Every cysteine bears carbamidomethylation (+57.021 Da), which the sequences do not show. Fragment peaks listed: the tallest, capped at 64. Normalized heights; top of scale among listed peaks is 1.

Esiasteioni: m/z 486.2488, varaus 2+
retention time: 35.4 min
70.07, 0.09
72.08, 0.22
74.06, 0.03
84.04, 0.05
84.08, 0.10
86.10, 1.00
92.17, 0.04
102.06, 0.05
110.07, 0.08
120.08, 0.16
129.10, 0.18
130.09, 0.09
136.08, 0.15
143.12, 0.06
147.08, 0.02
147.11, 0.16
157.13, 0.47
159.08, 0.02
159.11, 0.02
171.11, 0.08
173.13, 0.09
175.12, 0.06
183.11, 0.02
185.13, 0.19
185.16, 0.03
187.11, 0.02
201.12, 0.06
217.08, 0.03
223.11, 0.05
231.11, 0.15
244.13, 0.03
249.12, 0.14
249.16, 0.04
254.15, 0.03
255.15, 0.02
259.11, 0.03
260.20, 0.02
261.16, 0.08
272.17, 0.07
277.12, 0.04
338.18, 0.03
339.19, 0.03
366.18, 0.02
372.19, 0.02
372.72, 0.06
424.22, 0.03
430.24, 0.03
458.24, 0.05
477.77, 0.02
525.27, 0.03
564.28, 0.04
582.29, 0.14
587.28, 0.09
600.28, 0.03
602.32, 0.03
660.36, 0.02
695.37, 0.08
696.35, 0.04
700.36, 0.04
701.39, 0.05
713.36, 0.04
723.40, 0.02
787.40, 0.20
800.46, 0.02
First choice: EFLGTYNK - very high, 99%
Elemental formula: C45H66N10O14
Calculated mass: 970.4760 Da
Explained intensity: 52%
Cleavages seen: 6 of 7
Source protein: Mitochondrial import inner membrane translocase subunit Tim9 (Timm9, Q9WV98)
Protein positions: 16-23
Protein's organism: Mus musculus
Observed mass: 970.483 Da
Residues the ladder does not order: E1-F2
What each peak is: imm T 74.06, imm E-H2O 84.04, imm K-NH3 84.08, imm L/I 86.10, a1+ 102.06, imm F 120.08, y1-H2O+ 129.10, y1-NH3+ 130.09, imm Y 136.08, int. LG-CO 143.12, y1+ 147.11, int. GT 159.08, int. LG 171.11, y2-NH3+ 244.13, a2+ 249.12, b2-H2O+ 259.11, y2+ 261.16, b2+ 277.12, y6-H2O++ 339.19, b3-H2O+ 372.19, y3+ 424.22, y4+ 525.27, y5-H2O+ 564.28, y5+ 582.29, y6+ 695.37

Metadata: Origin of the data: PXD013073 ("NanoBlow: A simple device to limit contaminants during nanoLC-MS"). The sample was prepared from Mus musculus. Experimental condition: material: brain tryptic digest; dose: 100 ng peptide injected. Digestion protease: trypsin. Instrument: Q Exactive (fragmentation by HCD).